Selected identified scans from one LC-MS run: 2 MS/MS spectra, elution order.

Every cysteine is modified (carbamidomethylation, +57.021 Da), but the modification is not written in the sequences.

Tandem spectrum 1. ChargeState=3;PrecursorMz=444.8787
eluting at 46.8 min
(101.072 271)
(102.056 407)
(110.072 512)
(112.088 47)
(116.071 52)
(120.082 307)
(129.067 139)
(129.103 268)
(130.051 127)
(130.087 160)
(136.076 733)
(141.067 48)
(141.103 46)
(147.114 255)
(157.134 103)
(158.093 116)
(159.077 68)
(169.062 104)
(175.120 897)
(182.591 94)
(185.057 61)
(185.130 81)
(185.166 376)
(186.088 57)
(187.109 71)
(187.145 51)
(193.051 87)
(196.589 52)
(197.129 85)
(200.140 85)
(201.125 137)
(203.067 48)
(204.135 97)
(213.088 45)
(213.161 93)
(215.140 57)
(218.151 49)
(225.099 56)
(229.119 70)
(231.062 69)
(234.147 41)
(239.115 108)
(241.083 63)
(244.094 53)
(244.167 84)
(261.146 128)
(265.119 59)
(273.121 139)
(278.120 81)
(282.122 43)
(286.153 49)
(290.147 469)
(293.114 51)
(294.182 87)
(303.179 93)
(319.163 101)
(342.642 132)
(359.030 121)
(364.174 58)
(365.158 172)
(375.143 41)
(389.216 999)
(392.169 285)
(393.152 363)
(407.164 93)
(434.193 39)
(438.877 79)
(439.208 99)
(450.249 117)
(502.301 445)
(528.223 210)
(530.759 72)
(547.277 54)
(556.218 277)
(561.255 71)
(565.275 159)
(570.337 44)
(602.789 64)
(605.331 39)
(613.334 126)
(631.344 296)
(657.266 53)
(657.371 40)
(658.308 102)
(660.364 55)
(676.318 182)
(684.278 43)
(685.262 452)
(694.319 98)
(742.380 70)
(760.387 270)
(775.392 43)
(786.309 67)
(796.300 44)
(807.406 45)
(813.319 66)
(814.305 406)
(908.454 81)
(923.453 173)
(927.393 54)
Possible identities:
1) QGSHYEQ[Deamidated]LVDR - 99%
Species: Homo sapiens
Residues the ladder does not order: none
Labelled peaks: y1 at 175.12, y2 at 290.15, y3 at 389.22, y4 at 502.30, y5 at 631.34, y6 at 760.39, y7 at 923.45, y8++ at 530.76, y10++ at 602.79, b2 at 186.09, b3 at 273.12, y5-H2O at 613.33, y6-H2O at 742.38, y9-H2O++ at 565.28, b2-NH3 at 169.06, b4-H2O at 392.17, b4-NH3 at 393.15, b4-H2O++ at 196.59, b5-NH3 at 556.22, b5-H2O++ at 278.12, b6-H2O at 684.28, b6-NH3 at 685.26, b6-H2O++ at 342.64, b7-H2O at 813.32, b7-NH3 at 814.31, b7-H2O++ at 407.16, b8-NH3 at 927.39, a1 at 101.07, a2 at 158.09, parent-H2O+++ at 438.88, parent-NH3+++ at 439.21, int LV-CO at 185.17, int LV at 213.16, int SH at 225.10, int YE-CO at 265.12, int GSH at 282.12, int YE at 293.11, imm E at 102.06, imm H at 110.07, imm R-NH3 at 112.09, imm Y at 136.08

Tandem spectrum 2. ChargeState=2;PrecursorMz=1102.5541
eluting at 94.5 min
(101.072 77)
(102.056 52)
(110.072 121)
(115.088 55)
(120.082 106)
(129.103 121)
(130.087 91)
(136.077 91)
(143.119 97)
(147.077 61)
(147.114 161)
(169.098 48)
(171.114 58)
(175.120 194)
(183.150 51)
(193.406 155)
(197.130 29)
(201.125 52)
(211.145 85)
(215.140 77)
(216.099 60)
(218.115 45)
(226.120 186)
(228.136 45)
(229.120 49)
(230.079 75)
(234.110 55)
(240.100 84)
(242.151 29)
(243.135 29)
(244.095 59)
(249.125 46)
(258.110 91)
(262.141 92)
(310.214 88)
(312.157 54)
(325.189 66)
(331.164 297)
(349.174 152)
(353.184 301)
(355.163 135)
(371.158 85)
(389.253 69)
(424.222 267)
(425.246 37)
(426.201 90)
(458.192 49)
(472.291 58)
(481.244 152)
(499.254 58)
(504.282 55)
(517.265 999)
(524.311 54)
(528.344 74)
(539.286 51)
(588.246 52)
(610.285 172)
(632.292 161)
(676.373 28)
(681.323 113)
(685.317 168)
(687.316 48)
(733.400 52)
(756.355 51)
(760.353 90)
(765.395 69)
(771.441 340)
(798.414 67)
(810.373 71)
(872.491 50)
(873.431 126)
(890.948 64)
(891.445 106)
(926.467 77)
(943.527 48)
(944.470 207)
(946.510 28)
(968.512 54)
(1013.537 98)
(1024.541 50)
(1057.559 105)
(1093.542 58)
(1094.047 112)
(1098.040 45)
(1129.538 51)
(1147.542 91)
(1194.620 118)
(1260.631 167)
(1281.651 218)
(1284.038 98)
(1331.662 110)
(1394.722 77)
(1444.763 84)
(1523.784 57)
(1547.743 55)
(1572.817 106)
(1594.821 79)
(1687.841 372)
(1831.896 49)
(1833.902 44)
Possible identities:
1) [Gln->pyro-Glu]-QQLAGEAEISHLALQDPASDK - 99%
Species: Homo sapiens
Residues the ladder does not order: Q1-Q2, P17-A18
Labelled peaks: y1 at 147.11, y2 at 262.14, y3 at 349.17, y5 at 517.27, y6 at 632.29, y7 at 760.35, y8 at 873.43, y9 at 944.47, y10 at 1057.56, y11 at 1194.62, y12 at 1281.65, y13 at 1394.72, y14 at 1523.78, y15 at 1594.82, y17++ at 890.95, y18++ at 926.47, b2 at 240.10, b3 at 353.18, b4 at 424.22, b5 at 481.24, b6 at 610.29, b7 at 681.32, b8 at 810.37, b11 at 1147.54, b12 at 1260.63, b13 at 1331.66, b14 at 1444.76, b15 at 1572.82, b16 at 1687.84, y1-H2O at 129.10, y1-NH3 at 130.09, y3-H2O at 331.16, y5-H2O at 499.25, y18-H2O at 1833.90, b11-H2O at 1129.54, a3 at 325.19, parent-H2O++ at 1093.54, parent-NH3++ at 1094.05, int PA at 169.10, int IS at 201.13, int EI-CO at 215.14, int QD-CO at 216.10, int QL at 242.15, int EI at 243.14, int QD at 244.10, int AGE at 258.11, int DPAS at 371.16, imm Q at 101.07, imm E at 102.06, imm H at 110.07, y17++ iso1 at 891.45

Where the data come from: Organism: Homo sapiens. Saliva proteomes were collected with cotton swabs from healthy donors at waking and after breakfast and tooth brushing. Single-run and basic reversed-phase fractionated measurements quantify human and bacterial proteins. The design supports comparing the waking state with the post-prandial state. Conditions of this sample: material: saliva; clinical group: healthy; fraction: 4. The proteins had been digested by trypsin. Precursors were fragmented using HCD.